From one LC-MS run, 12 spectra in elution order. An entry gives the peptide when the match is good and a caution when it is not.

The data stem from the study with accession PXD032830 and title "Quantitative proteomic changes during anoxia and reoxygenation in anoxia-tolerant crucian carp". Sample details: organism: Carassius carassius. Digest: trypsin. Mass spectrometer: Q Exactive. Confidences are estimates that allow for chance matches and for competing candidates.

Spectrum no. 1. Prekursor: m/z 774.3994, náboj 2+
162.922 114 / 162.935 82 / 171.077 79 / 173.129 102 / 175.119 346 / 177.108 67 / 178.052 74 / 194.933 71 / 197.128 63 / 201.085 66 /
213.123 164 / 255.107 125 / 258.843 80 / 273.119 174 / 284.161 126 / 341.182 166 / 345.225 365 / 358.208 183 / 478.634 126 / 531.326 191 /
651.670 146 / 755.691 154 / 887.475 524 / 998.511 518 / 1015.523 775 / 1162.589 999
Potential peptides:
#1 SGAGLFQNNQSVGIR [almost certain, 99%]
Explained intensity: 68%
Stretches of unproven order: S1-G4, N8-Q10, S11-V12, G13-I14
Interpreted peaks:
* 175.119 = y(1)
* 255.107 = b(4)-H2O
* 273.119 = b(4)
* 345.225 = y(3)
* 531.326 = y(5)
* 887.475 = y(8)
* 998.511 = y(9)-NH3
* 1015.523 = y(9)
* 1162.589 = y(10)

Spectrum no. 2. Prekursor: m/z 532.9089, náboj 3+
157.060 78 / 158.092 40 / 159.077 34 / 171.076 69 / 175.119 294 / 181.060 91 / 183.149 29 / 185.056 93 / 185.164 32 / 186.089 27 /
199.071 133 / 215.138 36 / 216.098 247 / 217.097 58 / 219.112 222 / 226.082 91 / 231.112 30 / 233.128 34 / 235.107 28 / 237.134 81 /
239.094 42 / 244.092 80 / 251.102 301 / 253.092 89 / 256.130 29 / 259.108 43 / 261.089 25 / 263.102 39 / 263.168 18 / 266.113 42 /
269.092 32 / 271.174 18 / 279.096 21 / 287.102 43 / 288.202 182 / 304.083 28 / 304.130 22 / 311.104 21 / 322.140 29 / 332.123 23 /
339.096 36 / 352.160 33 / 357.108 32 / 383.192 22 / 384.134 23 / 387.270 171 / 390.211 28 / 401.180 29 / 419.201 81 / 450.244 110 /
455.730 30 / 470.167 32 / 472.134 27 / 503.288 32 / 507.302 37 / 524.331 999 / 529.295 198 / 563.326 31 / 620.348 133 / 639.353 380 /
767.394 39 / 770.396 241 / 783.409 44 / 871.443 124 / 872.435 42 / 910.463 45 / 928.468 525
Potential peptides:
#1 NEFDYGTMDHVIR [almost certain, 99%]
Explained intensity: 65%
Stretches of unproven order: N1-E2, F3-Y5
Interpreted peaks:
* 158.092 = y(1)-NH3
* 159.077 = int GT
* 175.119 = y(1)
* 216.098 = a(2)
* 226.082 = b(2)-H2O
* 235.107 = int FD-CO
* 237.134 = int HV
* 244.092 = b(2)
* 251.102 = int DY-CO
* 253.092 = int DH
* 263.102 = int FD
* 271.174 = y(2)-NH3
* 279.096 = int DY
* 288.202 = y(2)
* 304.130 = int YGT-H2O
* 322.140 = int YGT
* 352.160 = int DHV
* 384.134 = int MDH
* 387.270 = y(3)
* 455.730 = y(8)-H2O 2+
* 507.302 = y(4)-NH3
* 524.331 = y(4)
* 639.353 = y(5)
* 770.396 = y(6)
* 871.443 = y(7)
* 928.468 = y(8)

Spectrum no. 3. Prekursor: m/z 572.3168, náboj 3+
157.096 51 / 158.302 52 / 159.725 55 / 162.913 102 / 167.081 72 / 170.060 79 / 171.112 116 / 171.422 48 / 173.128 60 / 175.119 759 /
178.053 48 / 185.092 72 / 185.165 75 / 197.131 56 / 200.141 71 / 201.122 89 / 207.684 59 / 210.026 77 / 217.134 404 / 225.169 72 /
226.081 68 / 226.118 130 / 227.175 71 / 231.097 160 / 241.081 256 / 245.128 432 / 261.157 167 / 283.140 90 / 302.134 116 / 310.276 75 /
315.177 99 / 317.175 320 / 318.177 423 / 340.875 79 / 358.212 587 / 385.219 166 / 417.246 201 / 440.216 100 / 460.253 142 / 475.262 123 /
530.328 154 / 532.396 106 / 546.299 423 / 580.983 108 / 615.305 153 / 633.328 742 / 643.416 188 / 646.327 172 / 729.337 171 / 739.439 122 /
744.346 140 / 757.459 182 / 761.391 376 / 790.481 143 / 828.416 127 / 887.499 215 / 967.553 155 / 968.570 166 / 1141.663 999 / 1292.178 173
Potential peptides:
#1 VKEEENVPFLLVGNK [almost certain, 99%]
Explained intensity: 15%
Stretches of unproven order: V1-E5, N14-K15
Interpreted peaks:
* 261.157 = y(2)
* 318.177 = y(3)
* 417.246 = y(4)
* 530.328 = y(5)
* 615.305 = b(5)
* 643.416 = y(6)
* 729.337 = b(6)
* 790.481 = y(7)
* 828.416 = b(7)
Probable co-eluting peptide: AVTEAWEGLQSATQAR, 3+, precursor 573.29. Ions: b(2) 171.112, y(1) 175.119, y(4) 475.262, y(5) 546.299, y(6) 633.328, y(7) 761.391

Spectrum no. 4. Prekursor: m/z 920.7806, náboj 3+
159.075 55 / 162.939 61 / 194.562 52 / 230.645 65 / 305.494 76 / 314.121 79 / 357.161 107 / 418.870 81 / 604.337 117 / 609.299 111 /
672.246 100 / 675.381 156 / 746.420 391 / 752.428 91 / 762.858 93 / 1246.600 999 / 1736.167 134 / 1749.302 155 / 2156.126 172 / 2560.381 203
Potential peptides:
#1 LATGEHIAAFC[+57.0215]LTEPGSGSDAASIQTR [about even, 60%]
Interpreted peaks:
* 159.075 = int TG
* 604.337 = y(5)
* 609.299 = b(6)
* 675.381 = y(6)
* 746.420 = y(7)
* 1246.600 = y(13)

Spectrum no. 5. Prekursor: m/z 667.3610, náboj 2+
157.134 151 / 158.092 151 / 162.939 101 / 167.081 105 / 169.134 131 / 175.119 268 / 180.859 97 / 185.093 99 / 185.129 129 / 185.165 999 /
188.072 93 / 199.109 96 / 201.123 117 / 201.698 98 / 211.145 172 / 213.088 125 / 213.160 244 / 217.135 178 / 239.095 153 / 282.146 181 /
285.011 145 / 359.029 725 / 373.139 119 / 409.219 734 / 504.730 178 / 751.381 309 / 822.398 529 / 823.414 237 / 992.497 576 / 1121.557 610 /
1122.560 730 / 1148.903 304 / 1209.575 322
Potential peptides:
#1 IVEGLAINDFSR [almost certain, 99%]
Explained intensity: 53%
Stretches of unproven order: I1-V2, E3-L5, I7-D9, F10-S11
Interpreted peaks:
* 157.134 = int LA-CO
* 158.092 = y(1)-NH3
* 175.119 = y(1)
* 185.129 = int LA
* 185.165 = a(2)
* 213.160 = b(2)
* 409.219 = y(3)
* 751.381 = y(6)
* 822.398 = y(7)
* 1121.557 = y(10)
* 1122.560 = y(10) iso1

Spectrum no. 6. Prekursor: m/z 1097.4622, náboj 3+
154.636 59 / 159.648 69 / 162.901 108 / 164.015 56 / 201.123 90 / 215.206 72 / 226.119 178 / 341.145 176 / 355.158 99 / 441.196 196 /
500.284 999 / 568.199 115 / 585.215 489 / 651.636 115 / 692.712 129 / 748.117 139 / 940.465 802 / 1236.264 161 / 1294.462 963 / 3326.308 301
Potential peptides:
#1 [+42.0106]-MDC[+57.0215]RNEGC[+57.0215]TQPQDEDIMDIPLDDPAANK [about even, 60%]
Interpreted peaks:
* 226.119 = int QP
* 341.145 = int PQD
* 355.158 = int DPAA
* 441.196 = int PLDD
* 500.284 = y(5)
* 585.215 = int PQDED
* 940.465 = y(9)
* 1294.462 = b(10)

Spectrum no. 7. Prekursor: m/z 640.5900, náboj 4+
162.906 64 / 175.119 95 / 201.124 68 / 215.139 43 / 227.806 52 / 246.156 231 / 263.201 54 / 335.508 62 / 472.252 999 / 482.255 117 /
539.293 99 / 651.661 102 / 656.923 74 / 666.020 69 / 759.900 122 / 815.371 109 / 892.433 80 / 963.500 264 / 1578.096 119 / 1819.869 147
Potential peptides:
#1 TSDHRPVVAIIDVDILEVDPEAR [about even, 60%]
Interpreted peaks:
* 175.119 = y(1)
* 246.156 = y(2)
* 472.252 = y(4)
* 482.255 = b(9) 2+
* 759.900 = b(14) 2+
* 963.500 = b(9)

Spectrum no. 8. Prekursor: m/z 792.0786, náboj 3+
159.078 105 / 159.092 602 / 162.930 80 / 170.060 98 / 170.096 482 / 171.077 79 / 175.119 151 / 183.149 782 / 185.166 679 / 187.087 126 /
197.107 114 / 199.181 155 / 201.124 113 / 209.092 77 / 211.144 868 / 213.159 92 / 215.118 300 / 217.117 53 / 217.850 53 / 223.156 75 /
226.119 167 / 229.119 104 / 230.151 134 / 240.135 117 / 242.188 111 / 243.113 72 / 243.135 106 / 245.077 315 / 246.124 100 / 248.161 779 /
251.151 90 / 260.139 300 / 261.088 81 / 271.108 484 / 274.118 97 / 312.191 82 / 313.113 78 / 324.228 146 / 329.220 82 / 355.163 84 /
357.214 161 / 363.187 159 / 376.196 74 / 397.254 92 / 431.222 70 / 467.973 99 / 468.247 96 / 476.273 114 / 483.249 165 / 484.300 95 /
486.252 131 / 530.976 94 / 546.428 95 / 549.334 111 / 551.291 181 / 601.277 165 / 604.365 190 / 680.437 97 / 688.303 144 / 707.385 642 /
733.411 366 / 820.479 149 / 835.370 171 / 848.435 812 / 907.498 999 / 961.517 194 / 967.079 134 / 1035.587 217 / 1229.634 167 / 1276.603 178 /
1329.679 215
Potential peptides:
#1 WTPLIKDIMEDAIDEKLDTK [highly likely, 90%]
Explained intensity: 28%
Stretches of unproven order: W1-A12, T19-K20
Interpreted peaks:
* 159.092 = W immonium
* 230.151 = y(2)-H2O
* 248.161 = y(2)
* 260.139 = a(2)
* 312.191 = int TPL
* 324.228 = int PLI
* 357.214 = int IKD
* 363.187 = y(3)
* 476.273 = y(4)
* 486.252 = int IDEK
* 604.365 = y(5)
* 680.437 = int PLIKDI
* 733.411 = y(6)
* 848.435 = y(7)
* 961.517 = y(8)

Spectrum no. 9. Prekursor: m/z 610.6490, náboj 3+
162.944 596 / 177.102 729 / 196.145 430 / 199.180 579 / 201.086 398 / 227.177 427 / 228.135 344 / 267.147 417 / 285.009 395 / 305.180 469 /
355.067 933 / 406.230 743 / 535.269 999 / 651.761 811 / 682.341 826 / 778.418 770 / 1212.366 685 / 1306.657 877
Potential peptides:
#1 LLAEQLGFEFFETSAK [more likely than not, 65%]
#2 ILAEQLGFEFFETSAK [less likely, 25%]
Interpreted peaks for the leading candidate:
* 199.180 = a(2)
* 227.177 = b(2)
* 305.180 = y(3)
* 406.230 = y(4)
* 535.269 = y(5)
* 682.341 = y(6)

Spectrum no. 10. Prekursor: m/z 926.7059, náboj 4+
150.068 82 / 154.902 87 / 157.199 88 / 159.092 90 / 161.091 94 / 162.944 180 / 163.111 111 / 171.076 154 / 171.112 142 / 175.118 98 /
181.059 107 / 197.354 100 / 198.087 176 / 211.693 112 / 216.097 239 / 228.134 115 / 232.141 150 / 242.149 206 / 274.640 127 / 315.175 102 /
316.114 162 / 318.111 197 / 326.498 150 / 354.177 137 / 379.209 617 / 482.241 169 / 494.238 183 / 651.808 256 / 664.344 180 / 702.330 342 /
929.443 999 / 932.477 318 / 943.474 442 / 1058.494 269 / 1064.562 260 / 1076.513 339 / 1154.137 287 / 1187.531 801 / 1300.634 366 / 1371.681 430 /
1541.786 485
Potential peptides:
#1 KNQLQDMAISTGGTVFGDEAVGLAIEDIQAHDFGR [highly likely, 90%]
Explained intensity: 66%
Stretches of unproven order: K1-A8, I9-V21, G22-L23, I28-Q29, A30-H31
Interpreted peaks:
* 171.112 = int AV
* 175.118 = y(1)
* 198.087 = int TGG-H2O
* 216.097 = int TGG
* 228.134 = int AVG
* 232.141 = y(2)
* 242.149 = int QL
* 316.114 = int DEA
* 318.111 = int DMA
* 354.177 = b(3)-NH3
* 379.209 = y(3)
* 494.238 = y(4)
* 702.330 = y(6)
* 929.443 = b(8)
* 943.474 = y(8)
* 1058.494 = y(9)
* 1187.531 = y(10)
* 1300.634 = y(11)
* 1371.681 = y(12)
* 1541.786 = y(14)

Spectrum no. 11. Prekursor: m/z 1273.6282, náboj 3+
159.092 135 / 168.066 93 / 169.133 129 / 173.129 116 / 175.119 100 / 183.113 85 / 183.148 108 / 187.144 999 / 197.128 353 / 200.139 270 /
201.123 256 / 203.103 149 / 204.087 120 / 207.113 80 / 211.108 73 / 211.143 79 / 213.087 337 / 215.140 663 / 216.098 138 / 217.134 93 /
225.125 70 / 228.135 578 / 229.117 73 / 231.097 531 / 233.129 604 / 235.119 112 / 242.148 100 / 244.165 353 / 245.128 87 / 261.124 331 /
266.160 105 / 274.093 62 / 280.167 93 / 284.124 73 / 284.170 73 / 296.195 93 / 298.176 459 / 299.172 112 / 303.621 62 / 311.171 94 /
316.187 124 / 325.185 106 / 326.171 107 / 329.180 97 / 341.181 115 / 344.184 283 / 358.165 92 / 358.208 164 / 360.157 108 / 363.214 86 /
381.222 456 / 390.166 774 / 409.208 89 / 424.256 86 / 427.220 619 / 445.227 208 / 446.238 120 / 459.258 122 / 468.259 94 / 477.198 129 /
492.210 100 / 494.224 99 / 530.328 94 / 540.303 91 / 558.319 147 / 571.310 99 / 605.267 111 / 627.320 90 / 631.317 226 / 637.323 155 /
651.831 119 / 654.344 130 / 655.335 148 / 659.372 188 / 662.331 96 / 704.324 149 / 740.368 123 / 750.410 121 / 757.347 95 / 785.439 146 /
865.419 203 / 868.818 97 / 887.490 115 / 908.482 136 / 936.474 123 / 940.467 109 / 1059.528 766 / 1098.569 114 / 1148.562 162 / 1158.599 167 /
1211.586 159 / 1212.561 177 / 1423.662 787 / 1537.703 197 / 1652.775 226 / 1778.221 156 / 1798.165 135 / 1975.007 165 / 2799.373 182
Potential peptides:
#1 TLTEINIAFLPYESQVFSLDNPDAFQSFYSPHK [highly likely, 90%]
Explained intensity: 43%
Stretches of unproven order: T1-L2, N6-I7, A8-D20, P22-D23, A24-Q26, S27-F28, H32-K33
Interpreted peaks:
* 187.144 = a(2)
* 197.128 = b(2)-H2O
* 215.140 = b(2)
* 266.160 = y(2)-H2O
* 284.124 = int PDA
* 284.170 = y(2)
* 298.176 = b(3)-H2O
* 299.172 = int NIA
* 316.187 = b(3)
* 326.171 = int LTE-H2O
* 344.184 = int LTE
* 363.214 = y(3)-H2O
* 381.222 = y(3)
* 390.166 = int PYE
* 427.220 = b(4)-H2O
* 445.227 = b(4)
* 446.238 = int NIAF
* 468.259 = y(4)
* 477.198 = int PYES
* 540.303 = b(5)-H2O
* 558.319 = b(5)
* 631.317 = y(5)
* 654.344 = b(6)-H2O
* 655.335 = b(6)-NH3
* 704.324 = int PYESQV
* 785.439 = b(7)
* 865.419 = y(7)
* 1211.586 = y(10)
* 1423.662 = y(12)
* 1537.703 = y(13)

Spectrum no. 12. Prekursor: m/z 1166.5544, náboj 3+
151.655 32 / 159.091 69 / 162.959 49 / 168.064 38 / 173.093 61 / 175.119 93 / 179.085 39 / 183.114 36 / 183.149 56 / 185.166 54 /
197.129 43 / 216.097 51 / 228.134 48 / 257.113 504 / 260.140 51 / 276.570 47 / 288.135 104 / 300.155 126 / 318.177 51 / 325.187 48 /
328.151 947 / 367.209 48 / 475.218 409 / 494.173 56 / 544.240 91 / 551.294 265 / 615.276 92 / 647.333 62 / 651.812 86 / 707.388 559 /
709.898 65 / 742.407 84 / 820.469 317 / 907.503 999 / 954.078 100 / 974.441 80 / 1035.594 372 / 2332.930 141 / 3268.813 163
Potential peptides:
#1 [+42.0106]-VDAFC[+57.0215]ATWKLVDSQNFDEYMKSLGVGFATR [highly likely, 90%]
Explained intensity: 76%
Stretches of unproven order: V1-D2, C5-M20, G24-V25, G26-T29
Interpreted peaks:
* 159.091 = W immonium
* 173.093 = int AT
* 175.119 = y(1)
* 216.097 = int SQ
* 257.113 = b(2)
* 260.140 = int TW-CO
* 288.135 = int TW
* 300.155 = a(3)
* 328.151 = b(3)
* 475.218 = b(4)
* 494.173 = int DAFC[+57.0215]
* 551.294 = y(5)
* 707.388 = y(7)
* 820.469 = y(8)
* 907.503 = y(9)
* 1035.594 = y(10)